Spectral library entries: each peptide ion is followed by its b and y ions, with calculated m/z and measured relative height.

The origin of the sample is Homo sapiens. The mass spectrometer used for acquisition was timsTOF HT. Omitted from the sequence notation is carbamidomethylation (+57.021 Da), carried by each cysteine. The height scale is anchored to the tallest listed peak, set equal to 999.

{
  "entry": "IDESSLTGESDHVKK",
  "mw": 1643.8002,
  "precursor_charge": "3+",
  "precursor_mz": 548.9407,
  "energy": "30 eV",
  "peak_list": [[229.118, 235, "b(2)"], [275.208, 813, "y(2)"], [358.161, 509, "b(3)"], [374.276, 247, "y(3)"], [421.722, 691, "y(7)^2"], [500.757, 330, "y(9)^2"], [511.335, 95, "y(4)"], [532.225, 118, "b(5)"], [557.299, 247, "y(10)^2"], [600.815, 311, "y(11)^2"], [626.362, 342, "y(5)"], [644.331, 551, "y(12)^2"], [645.309, 399, "b(6)"], [708.852, 513, "y(13)^2"], [713.394, 285, "y(6)"], [749.855, 619, "b(14)^2"], [766.365, 999, "y(14)^2"], [842.437, 406, "y(7)"], [899.458, 718, "y(8)"], [932.421, 433, "b(9)"], [1000.506, 353, "y(9)"], [1113.590, 198, "y(10)"], [1200.622, 160, "y(11)"], [1287.654, 369, "y(12)"]]
}

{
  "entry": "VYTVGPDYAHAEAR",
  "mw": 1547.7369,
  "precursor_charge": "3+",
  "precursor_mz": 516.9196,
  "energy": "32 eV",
  "peak_list": [[327.670, 889, "y(6)^2"], [409.201, 999, "y(7)^2"], [446.236, 532, "y(4)"], [515.241, 697, "y(9)^2"], [543.752, 724, "y(10)^2"], [583.295, 486, "y(5)"], [593.286, 980, "y(11)^2"], [643.810, 816, "y(12)^2"], [654.332, 632, "y(6)"], [817.395, 926, "y(7)"], [932.422, 586, "y(8)"], [1029.475, 477, "y(9)"], [1086.496, 266, "y(10)"]]
}

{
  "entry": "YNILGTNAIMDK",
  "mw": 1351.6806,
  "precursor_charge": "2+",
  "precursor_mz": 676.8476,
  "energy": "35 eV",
  "peak_list": [[278.114, 999, "b(2)"], [391.198, 749, "b(3)"], [506.264, 771, "y(4)"], [691.344, 360, "y(6)"], [849.413, 580, "y(8)"]]
}

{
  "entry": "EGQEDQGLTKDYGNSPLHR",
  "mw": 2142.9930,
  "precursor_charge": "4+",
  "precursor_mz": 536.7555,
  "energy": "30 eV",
  "peak_list": [[305.177, 999, "y(5)^2"], [425.262, 466, "y(3)"], [522.315, 736, "y(4)"], [593.802, 751, "y(10)^2"], [609.347, 766, "y(5)"], [644.326, 466, "y(11)^2"], [700.868, 466, "y(12)^2"], [723.390, 526, "y(6)"], [729.378, 751, "y(13)^2"], [780.411, 751, "y(7)"], [1058.501, 751, "y(9)"]]
}

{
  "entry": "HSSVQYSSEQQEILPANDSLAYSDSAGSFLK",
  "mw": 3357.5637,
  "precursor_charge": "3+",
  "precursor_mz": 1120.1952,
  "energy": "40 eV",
  "peak_list": [[695.797, 655, "b(12)^2"], [752.339, 445, "b(13)^2"], [808.881, 999, "b(14)^2"], [911.447, 269, "y(9)"], [984.999, 705, "y(19)^2"], [1007.461, 856, "b(18)^2"], [1133.486, 235, "b(10)"], [1145.547, 235, "y(11)"], [1224.569, 529, "b(22)^2"], [1325.599, 302, "b(24)^2"]]
}

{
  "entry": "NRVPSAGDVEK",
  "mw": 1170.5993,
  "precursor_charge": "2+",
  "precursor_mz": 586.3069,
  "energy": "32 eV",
  "peak_list": [[375.224, 999, "y(3)"], [618.309, 565, "y(6)"], [797.390, 532, "b(8)"], [802.394, 760, "y(8)"], [901.463, 391, "y(9)"], [1025.501, 391, "b(10)"]]
}

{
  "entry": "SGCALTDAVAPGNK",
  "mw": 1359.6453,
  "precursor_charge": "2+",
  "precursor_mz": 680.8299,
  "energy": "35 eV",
  "peak_list": [[376.129, 303, "b(4)"], [415.230, 575, "y(4)"], [486.267, 999, "y(5)"], [489.213, 605, "b(5)"], [656.373, 340, "y(7)"], [771.400, 250, "y(8)"], [872.447, 409, "y(9)"], [985.531, 272, "y(10)"], [1056.568, 454, "y(11)"]]
}

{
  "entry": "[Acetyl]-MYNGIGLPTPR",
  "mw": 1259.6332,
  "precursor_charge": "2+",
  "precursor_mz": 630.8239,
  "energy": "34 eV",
  "peak_list": [[272.172, 999, "y(2)"], [451.165, 657, "b(3)"], [470.272, 272, "y(4)"], [508.186, 824, "b(4)"], [583.356, 508, "y(5)"], [621.270, 579, "b(5)"], [640.378, 543, "y(6)"], [753.462, 500, "y(7)"], [810.483, 403, "y(8)"]]
}

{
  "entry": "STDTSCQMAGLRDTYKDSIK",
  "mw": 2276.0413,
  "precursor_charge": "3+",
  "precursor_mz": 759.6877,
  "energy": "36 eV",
  "peak_list": [[347.229, 690, "y(3)"], [405.162, 999, "b(4)"], [648.351, 393, "y(11)^2"], [683.870, 644, "y(12)^2"], [749.390, 567, "y(13)^2"], [813.419, 432, "y(14)^2"], [893.435, 625, "y(15)^2"], [936.951, 361, "y(16)^2"], [987.475, 380, "y(17)^2"], [1044.988, 670, "y(18)^2"]]
}

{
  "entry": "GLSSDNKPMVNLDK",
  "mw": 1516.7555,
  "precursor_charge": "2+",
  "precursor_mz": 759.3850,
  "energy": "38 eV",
  "peak_list": [[258.145, 358, "b(3)"], [375.224, 999, "y(3)"], [460.204, 295, "b(5)"], [489.267, 214, "y(4)"], [574.247, 547, "b(6)"], [702.342, 521, "b(7)"], [719.376, 879, "y(6)"], [816.428, 923, "y(7)"], [930.435, 270, "b(9)"], [944.523, 760, "y(8)"], [1029.503, 346, "b(10)"], [1143.546, 540, "b(11)"], [1173.593, 553, "y(10)"], [1260.625, 471, "y(11)"]]
}